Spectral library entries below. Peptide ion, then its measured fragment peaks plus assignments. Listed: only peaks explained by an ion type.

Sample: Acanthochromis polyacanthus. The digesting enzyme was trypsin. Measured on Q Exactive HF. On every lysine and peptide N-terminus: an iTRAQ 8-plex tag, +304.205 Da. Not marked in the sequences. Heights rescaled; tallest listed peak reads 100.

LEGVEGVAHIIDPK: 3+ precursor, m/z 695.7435
102.055/4 <E immonium>
110.072/100 <H immonium>
129.102/3 <internal-GV-CO>
157.097/4 <internal-GV>
181.109/5 <internal-AH-CO>
209.104/6 <internal-AH>
223.156/8 <internal-HI-CO>
251.151/14 <internal-HI>
305.211/14 <whole tag>
322.187/4 <internal-AHI>
390.302/3 <a1>
418.295/19 <b1>
451.317/19 <y1>
479.262/3 <internal-HIID>
547.345/9 <b2>
548.369/87 <y2>
598.829/4 <b9++>
604.356/5 <b3>
663.397/6 <y3>
703.430/6 <b4>
776.482/7 <y4>
832.464/7 <b5>
889.488/16 <b6>
988.559/12 <b7>
1059.598/34 <b8>
Confidence: 0.99

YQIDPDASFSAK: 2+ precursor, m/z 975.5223
101.072/4 <Q immonium>
213.087/8 <internal-DP>
284.125/5 <internal-PDA>
305.210/24 <whole tag>
371.158/2 <internal-PDAS>
440.279/21 <a1>
451.316/44 <y1>
468.274/73 <b1>
522.354/17 <y2>
568.338/11 <a2>
596.333/60 <b2>
609.384/20 <y3>
681.416/9 <a3>
709.416/27 <b3>
756.453/8 <y4>
807.424/5 <b4-NH3>
824.443/100 <b4>
843.486/7 <y5>
914.523/21 <y6>
1036.520/16 <b6>
1107.562/5 <b7>
1126.604/51 <y8>
1176.578/4 <b8-H2O>
1194.585/3 <b8>
1195.581/3 <b8 M+1>
1241.637/9 <y9>
1354.715/5 <y10>
1465.741/3 <y11-NH3>
1482.772/3 <y11>
Confidence: 0.99